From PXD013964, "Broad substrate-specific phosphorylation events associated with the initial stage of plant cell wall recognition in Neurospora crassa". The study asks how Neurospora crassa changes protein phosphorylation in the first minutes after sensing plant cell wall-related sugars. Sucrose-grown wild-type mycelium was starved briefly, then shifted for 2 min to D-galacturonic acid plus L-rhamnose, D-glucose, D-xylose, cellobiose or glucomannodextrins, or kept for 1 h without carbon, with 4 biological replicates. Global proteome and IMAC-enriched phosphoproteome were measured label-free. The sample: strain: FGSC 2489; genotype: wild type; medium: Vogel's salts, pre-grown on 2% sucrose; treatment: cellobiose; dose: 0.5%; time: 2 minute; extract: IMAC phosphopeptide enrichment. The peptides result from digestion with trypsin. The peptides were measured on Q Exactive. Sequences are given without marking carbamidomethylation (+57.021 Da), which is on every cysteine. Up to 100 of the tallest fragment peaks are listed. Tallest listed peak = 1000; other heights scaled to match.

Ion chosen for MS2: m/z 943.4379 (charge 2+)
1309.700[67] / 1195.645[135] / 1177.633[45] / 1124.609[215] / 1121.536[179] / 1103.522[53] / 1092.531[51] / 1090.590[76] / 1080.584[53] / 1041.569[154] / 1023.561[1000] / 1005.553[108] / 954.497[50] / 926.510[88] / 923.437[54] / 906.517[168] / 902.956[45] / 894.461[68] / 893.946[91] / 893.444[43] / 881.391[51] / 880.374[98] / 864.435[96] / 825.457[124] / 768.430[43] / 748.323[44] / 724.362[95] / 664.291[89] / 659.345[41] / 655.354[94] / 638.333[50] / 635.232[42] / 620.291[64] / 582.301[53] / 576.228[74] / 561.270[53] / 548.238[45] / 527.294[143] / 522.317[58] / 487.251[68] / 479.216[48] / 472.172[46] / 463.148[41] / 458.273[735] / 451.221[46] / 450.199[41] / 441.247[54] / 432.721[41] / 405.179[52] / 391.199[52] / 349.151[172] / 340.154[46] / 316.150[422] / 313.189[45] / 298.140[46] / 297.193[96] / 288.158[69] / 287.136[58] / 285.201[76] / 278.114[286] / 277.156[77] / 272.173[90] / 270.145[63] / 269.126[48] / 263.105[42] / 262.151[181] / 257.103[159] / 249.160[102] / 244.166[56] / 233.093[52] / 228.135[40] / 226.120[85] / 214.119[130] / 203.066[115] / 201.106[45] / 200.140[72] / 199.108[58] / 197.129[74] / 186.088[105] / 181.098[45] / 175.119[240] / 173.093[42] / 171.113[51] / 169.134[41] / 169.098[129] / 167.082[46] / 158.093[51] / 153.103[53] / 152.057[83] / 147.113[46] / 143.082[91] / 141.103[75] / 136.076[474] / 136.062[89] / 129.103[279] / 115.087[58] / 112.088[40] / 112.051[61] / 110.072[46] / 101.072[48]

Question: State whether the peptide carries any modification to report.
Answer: Yes, record phosphorylation on S13.

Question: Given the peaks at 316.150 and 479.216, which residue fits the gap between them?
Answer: The residue mass of tyrosine (Y) is 163.063, which matches the gap of 163.066.

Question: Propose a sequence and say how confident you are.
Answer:
#1 SDIYNATPTGLQS(+79.97)PVSR, almost certain, 99%

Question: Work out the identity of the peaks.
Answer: 175.119 [y1+], 262.151 [y2+], 458.273 [y4+], 923.437 [y8+], 1121.536 [y10+], 561.270 [y10++], 203.066 [b2+], 316.150 [b3+], 479.216 [b4+], 664.291 [b6+], 158.093 [y1-NH3+], 441.247 [y4-NH3+], 527.294 [y5-H3PO4+], 655.354 [y6-H3PO4+], 768.430 [y7-H3PO4+], 825.457 [y8-H3PO4+], 926.510 [y9-H3PO4+], 1023.561 [y10-H3PO4+], 1103.522 [y10-H2O+], 1124.609 [y11-H3PO4+], 1195.645 [y12-H3PO4+], 298.140 [b3-H2O+], 576.228 [b5-NH3+], 748.323 [b7-NH3+], 288.158 [a3+], 451.221 [a4+], 169.134 [int PV-CO], 171.113 [int GL], 173.093 [int AT], 181.098 [int TP-H2O], 186.088 [int NA], 197.129 [int PV], 199.108 [int TP], 249.160 [int IY-CO], 269.126 [int NAT-H2O], 270.145 [int ATP], 277.156 [int IY], 278.114 [int YN], 287.136 [int NAT], 349.151 [int YNA], 391.199 [int IYN], 450.199 [int YNAT], 101.072 [imm. Q], 112.088 [imm. R-NH3], 136.076 [imm. Y]

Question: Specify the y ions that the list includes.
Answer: y1, y2, y4, y8 and y10.

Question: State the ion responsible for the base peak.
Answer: m/z 1023.561 is labelled y10-H3PO4+, which refers to the last 10 residues (PTGLQSPVSR), charge 1+ after loss of phosphoric acid.

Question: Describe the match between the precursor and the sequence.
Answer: Theory gives m/z 943.4382; the error is then -0.3 ppm.

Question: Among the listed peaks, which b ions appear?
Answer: b2, b3, b4 and b6.